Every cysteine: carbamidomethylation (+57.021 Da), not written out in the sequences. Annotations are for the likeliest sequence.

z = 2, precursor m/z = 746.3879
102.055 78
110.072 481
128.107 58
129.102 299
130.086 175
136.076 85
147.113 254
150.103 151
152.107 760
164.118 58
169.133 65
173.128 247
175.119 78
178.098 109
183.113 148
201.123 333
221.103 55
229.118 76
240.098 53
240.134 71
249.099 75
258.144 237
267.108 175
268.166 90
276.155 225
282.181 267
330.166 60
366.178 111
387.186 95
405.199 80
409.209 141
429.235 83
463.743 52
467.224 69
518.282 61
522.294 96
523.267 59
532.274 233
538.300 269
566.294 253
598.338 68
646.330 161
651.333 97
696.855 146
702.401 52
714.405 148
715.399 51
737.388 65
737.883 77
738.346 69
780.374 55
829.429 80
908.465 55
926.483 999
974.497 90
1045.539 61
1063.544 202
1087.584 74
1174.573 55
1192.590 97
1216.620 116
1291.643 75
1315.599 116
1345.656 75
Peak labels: 926.483 y7, 110.072 immonium H, 201.123 b2, 129.102 y1-H2O, 538.300 a5, 282.181 b3-H2O, 147.113 y1, 566.294 b5, 173.128 a2, 258.144 y2-H2O, 532.274 y8++, 276.155 y2, 1063.544 y8, 267.108 internal EH, 130.086 y1-NH3, 646.330 y10++, 714.405 y5, 183.113 b2-H2O, 696.855 y11++, 409.209 internal PDK[+68.0262], 1216.620 b10, 366.178 internal VEH, 1192.590 y9, 651.333 internal PDK[+68.0262]LE, 522.294 internal PDK[+68.0262]L, 387.186 y3-H2O, 974.497 b8, 429.235 b4, 405.199 y3, 829.429 y6, 102.055 immonium E, 229.118 internal VE, 249.099 internal EH-H2O, 1291.643 y10, 1345.656 b11, 1087.584 b9, 467.224 internal TVEH, 737.388 precursor-H2O++, 1045.539 y8-H2O, 518.282 y4, 330.166 internal TVE, 523.267 y8-H2O++, 1174.573 y9-H2O, 908.465 y7-H2O, 780.374 internal PDK[+68.0262]LEE, 463.743 y7++
Putative peptide: VTVEHPDK[+68.0262]LEEK 99%
Modified residues: crotonylation on K8
Precursor mass error: -0.3 ppm
Matched intensity: 78%
Bonds covered: 11 of 11
Source protein: Maltose/maltodextrin-binding periplasmic protein (malE, P0AEY0)
Residues: 61-72
Neutral mass: 1490.761 Da
Residues the ladder does not order: none

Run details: The sample was sourced from Escherichia coli. Experimental condition: material: whole-cell protein; genotype: wild type; extract: crotonyl-lysine peptide enrichment. Proteolysis: trypsin. Which instrument and fragmentation? Q Exactive and HCD.